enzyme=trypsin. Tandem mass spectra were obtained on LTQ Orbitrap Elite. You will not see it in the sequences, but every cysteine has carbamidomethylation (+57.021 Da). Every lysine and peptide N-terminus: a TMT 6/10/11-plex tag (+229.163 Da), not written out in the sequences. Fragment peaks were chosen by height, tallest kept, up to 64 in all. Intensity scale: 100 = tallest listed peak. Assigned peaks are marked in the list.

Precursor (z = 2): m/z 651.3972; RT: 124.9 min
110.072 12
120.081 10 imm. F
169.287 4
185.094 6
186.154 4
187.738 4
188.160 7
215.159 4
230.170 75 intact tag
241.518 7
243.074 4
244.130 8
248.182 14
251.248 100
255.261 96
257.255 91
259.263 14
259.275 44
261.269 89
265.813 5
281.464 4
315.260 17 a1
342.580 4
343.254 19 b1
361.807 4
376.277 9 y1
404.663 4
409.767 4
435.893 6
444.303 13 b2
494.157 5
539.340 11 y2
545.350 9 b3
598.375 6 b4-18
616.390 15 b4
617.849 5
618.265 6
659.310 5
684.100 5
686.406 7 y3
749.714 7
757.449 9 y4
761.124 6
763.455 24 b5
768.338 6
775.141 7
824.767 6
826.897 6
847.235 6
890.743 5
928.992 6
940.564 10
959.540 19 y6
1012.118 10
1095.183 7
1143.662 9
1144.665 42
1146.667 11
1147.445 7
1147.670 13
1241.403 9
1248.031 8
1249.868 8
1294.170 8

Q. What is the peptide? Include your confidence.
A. LTTAFYK (confidence 99%)

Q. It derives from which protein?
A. Retinoid-inducible serine carboxypeptidase (MGAL_10B028451, A0A8B6FDV4), residues 394 to 400 (other genes whose proteins hold it: 1).

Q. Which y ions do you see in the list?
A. y1, y2, y3, y4 and y6.

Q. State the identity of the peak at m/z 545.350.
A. m/z 545.350 is labelled b3, which refers to the first 3 residues (LTT), charge 1+.

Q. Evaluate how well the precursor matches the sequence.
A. Since the calculated m/z is 651.3971, the error works out to +0.1 ppm.